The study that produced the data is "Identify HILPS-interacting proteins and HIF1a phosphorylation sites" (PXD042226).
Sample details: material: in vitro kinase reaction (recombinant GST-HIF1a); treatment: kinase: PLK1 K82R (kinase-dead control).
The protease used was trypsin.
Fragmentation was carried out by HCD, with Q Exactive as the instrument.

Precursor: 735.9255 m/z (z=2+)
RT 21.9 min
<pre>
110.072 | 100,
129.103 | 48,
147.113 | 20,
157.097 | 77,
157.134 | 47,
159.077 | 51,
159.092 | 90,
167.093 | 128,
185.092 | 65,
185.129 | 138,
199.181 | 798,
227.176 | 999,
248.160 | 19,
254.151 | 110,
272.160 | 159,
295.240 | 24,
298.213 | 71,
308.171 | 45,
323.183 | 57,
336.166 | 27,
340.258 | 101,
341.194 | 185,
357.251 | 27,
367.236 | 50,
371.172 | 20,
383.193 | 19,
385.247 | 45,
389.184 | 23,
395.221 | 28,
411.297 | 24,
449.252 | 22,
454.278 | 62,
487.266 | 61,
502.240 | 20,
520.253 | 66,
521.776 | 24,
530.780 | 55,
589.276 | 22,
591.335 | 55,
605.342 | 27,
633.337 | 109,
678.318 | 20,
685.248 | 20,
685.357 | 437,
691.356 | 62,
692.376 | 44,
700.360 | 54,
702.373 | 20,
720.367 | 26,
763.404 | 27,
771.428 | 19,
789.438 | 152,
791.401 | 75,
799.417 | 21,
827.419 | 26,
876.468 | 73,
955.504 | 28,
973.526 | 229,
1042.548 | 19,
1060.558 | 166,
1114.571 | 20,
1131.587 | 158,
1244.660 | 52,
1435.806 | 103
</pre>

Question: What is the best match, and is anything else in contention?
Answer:
1. ILIASPSPTHIH(cam)K (prob. 90%)

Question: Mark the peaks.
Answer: 110.072 = immonium H, 129.103 = y1-H2O, 147.113 = y1, 157.097 = int SP-CO, 157.134 = int IA-CO, 159.077 = int AS, 185.092 = int SP, 185.129 = int IA, 199.181 = a2, 227.176 = b2, 254.151 = int IAS-H2O, 272.160 = int IAS, 298.213 = int LIA, 308.171 = int IH(cam), 323.183 = y2-H2O, 336.166 = int PTH, 340.258 = b3, 341.194 = y2, 383.193 = int PSPT, 385.247 = int LIAS, 395.221 = y6++, 411.297 = b4, 449.252 = int PTHI, 454.278 = y3, 487.266 = y8++, 520.253 = int PSPTH, 521.776 = y9-H2O++, 530.780 = y9++, 591.335 = y4, 633.337 = int PSPTHI, 692.376 = y5, 771.428 = y6-H2O, 789.438 = y6, 876.468 = y7, 955.504 = y8-H2O, 973.526 = y8, 1042.548 = y9-H2O, 1060.558 = y9, 1114.571 = y10-NH3, 1131.587 = y10, 1244.660 = y11

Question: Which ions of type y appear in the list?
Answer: y1, y2, y3, y4, y5, y6, y7, y8, y9, y10 and y11.

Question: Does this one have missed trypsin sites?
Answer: The peptide contains none.